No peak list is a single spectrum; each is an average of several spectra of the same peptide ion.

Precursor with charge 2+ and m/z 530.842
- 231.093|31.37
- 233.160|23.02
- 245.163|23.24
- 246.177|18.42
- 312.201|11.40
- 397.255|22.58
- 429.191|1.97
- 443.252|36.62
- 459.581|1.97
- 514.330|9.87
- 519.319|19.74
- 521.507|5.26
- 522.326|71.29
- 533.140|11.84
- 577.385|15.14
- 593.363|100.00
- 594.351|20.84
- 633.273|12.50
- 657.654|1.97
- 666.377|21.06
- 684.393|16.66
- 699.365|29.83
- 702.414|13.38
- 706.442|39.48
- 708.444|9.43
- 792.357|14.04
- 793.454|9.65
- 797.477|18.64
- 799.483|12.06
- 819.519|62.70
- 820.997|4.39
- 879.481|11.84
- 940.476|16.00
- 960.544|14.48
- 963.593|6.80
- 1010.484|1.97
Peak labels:
y4-NH3²⁺	245.163
y2	246.177
precursor-NH3²⁺	522.326
y5	593.363
b6-H2O	684.393
b6	702.414
y6	706.442
b7-H2O	797.477
y7	819.519
Putative peptide: QILLSFIVK
Match confidence: 0.99
Runners-up: none found
Mods: none | Chemical formula: C52H89N11O12 | Calculated mass: 1059.6692 Da | Share of listed intensity explained: 49% | Order not fixed by the main ion series: Q1-I2, S5-F6, V8-K9

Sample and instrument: Sample species: Zea mays. Acquired with CID fragmentation.